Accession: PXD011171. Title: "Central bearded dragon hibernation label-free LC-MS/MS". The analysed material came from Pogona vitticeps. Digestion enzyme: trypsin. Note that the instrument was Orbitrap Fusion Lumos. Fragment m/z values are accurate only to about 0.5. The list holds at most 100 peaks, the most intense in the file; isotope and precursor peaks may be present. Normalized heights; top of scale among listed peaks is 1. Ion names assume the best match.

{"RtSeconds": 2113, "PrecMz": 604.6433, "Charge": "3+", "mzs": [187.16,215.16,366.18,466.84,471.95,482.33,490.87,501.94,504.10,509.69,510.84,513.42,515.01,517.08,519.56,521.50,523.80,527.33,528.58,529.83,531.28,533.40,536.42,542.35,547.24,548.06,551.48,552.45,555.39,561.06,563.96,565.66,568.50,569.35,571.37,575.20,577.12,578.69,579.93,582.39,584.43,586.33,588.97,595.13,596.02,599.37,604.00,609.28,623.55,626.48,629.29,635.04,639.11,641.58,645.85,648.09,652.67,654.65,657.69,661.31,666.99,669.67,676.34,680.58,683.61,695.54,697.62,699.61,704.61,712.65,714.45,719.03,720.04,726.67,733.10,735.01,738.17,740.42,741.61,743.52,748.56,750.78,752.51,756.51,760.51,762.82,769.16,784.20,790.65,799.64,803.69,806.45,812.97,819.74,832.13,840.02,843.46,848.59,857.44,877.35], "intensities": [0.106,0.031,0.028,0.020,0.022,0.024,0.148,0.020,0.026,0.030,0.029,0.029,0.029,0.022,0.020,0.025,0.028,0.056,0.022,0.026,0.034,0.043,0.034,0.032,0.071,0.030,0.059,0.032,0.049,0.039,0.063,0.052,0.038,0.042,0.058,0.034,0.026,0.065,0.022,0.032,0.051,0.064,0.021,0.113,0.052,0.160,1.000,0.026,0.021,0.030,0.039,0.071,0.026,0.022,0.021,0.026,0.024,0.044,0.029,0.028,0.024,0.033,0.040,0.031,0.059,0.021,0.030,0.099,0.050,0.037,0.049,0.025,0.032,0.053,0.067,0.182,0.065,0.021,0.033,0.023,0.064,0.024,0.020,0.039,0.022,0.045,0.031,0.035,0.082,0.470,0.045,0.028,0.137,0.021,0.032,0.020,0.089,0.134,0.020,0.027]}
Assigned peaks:
563.96  y9²⁺
599.37  y10²⁺
635.04  y11²⁺
699.61  y12²⁺
735.01  y13²⁺
799.64  y14²⁺
215.16  b2
738.17  b14²⁺
714.45  y5-H2O
187.16  a2
Rank 1: TIEAEAAHGTVTRHYR
Conf.: 0.99
Mods: none; Calculated monoisotopic mass: 1810.9074 Da; Error: +0.3 ppm; Backbone bonds with an ion: 7 of 15; Protein match: Isocitrate dehydrogenase [NADP] (IDH2, A0ABM5EYM7); Residues: 339-354; Species: Pogona vitticeps; Order taken from the database: T1-I2, H8-H14, Y15-R16